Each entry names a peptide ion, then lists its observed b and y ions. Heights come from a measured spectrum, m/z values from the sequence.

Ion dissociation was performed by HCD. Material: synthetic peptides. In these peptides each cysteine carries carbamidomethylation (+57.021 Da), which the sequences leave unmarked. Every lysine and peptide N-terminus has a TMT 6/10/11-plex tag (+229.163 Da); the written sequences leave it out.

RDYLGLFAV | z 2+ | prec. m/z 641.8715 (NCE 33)
118.0863	6	y1
189.1234	17	y2
336.1918	5	y3
386.2713	1	b1
389.2265	4	b4++
417.7372	10	b5++
474.2792	40	b6++
501.2982	10	b2
547.8134	100	b7++
583.3320	86	b8++
619.3813	1	y6
664.3616	2	b3
777.4457	3	b4
782.4447	1	y7
834.4671	7	b5
947.5512	22	b6
1094.6196	11	b7
1165.6567	4	b8

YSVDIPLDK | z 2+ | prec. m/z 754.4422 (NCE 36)
376.2757	60	y1
393.2336	20	b1
480.2656	17	b2
491.3027	9	y2
579.3340	8	b3
604.3867	3	y3
694.3609	100	b4
701.4395	74	y4
807.4450	38	b5
814.5236	29	y5
904.4977	1	b6
929.5505	10	y6
1017.5818	4	b7
1028.6189	5	y7
1115.6510	12	y8
1132.6088	15	b8

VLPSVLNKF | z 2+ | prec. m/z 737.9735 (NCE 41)
329.2386	100	b1
442.3227	57	b2
523.3442	18	y2
539.3754	2	b3
626.4075	14	b4
637.3871	29	y3
655.4340	2	b8++
725.4759	13	b5
750.4711	27	y4
838.5599	7	b6
849.5396	8	y5
936.5716	11	y6
952.6029	4	b7
1033.6244	55	y7
1146.7084	14	y8

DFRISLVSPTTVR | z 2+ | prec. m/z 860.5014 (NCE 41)
175.1190	64	y1
274.1874	7	y2
345.1971	33	b1
375.2350	4	y3
481.2870	6	b6++
492.2656	6	b2
530.8213	7	b7++
573.3355	10	y5
574.3373	15	b8++
614.8723	5	y11++
648.3667	9	b3
660.3675	11	y6
673.3875	12	b10++
688.4064	100	y12++
723.9113	6	b11++
759.4359	14	y7
872.5200	7	y8
959.5520	22	y9
961.5668	5	b6
1072.6361	20	y10
1147.6672	6	b8

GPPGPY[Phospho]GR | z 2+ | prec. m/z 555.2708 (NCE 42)
175.1190	100	y1
232.1404	6	y2
287.1917	61	b1
363.6522	11	y6++
384.2444	18	b2
412.1786	7	y7++
538.3187	77	b4
572.2228	12	y4
629.2443	36	y5
726.2971	25	y6
823.3499	8	y7
878.4011	6	b6